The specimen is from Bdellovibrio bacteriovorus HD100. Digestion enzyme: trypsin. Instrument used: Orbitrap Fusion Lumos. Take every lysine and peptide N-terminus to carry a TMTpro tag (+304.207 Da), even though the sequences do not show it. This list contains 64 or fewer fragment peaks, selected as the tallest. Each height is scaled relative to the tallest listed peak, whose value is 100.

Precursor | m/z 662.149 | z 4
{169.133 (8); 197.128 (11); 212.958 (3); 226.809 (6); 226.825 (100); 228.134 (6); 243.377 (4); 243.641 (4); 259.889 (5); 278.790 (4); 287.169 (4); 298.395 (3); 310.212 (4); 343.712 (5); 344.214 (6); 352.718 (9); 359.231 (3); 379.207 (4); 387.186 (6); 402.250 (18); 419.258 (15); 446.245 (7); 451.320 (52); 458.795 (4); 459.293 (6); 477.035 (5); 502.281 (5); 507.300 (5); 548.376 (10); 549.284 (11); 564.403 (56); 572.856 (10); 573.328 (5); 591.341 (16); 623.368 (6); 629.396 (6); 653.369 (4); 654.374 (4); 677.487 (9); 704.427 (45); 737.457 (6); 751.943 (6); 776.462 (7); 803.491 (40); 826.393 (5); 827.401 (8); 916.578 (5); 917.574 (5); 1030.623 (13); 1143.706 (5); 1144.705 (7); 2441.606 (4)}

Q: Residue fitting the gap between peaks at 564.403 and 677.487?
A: The gap is 113.084, which matches leucine or isoleucine (L/I), residue mass 113.084.

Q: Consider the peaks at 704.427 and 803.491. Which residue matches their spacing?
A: Between the peaks lies a gap of 99.064, matching valine (V), for which the residue mass is 99.068.

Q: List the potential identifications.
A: QGTLVLNIPVIGTDNEILK (0.99)

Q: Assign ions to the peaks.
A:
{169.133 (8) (internal PV-CO); 197.128 (11) (internal PV); 212.958 (3) (none); 226.809 (6) (none); 226.825 (100) (none); 228.134 (6) (internal LN); 243.377 (4) (none); 243.641 (4) (none); 259.889 (5) (none); 278.790 (4) (none); 287.169 (4) (none); 298.395 (3) (none); 310.212 (4) (internal IPV); 343.712 (5) (none); 344.214 (6) (none); 352.718 (9) (none); 359.231 (3) (none); 379.207 (4) (none); 387.186 (6) (internal IGTD); 402.250 (18) (none); 419.258 (15) (none); 446.245 (7) (none); 451.320 (52) (y1); 458.795 (4) (none); 459.293 (6) (none); 477.035 (5) (none); 502.281 (5) (none); 507.300 (5) (none); 548.376 (10) (none); 549.284 (11) (none); 564.403 (56) (y2); 572.856 (10) (none); 573.328 (5) (b3-H2O); 591.341 (16) (b3); 623.368 (6) (none); 629.396 (6) (none); 653.369 (4) (none); 654.374 (4) (none); 677.487 (9) (y3); 704.427 (45) (b4); 737.457 (6) (none); 751.943 (6) (y11++); 776.462 (7) (none); 803.491 (40) (b5); 826.393 (5) (none); 827.401 (8) (none); 916.578 (5) (b6); 917.574 (5) (b6 13C); 1030.623 (13) (b7); 1143.706 (5) (b8); 1144.705 (7) (b8 13C); 2441.606 (4) (none)}

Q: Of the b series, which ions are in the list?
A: b3, b4, b5, b6, b7 and b8.

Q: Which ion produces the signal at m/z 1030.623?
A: Peak at m/z 1030.623, assigned b7: the first 7 residues (QGTLVLN), charge 1+.

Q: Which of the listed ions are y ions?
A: y1, y2, y3 and y11.

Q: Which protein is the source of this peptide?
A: Hexapeptide transferase family protein (Bd1684, Q6MMF0), residues 40 to 58.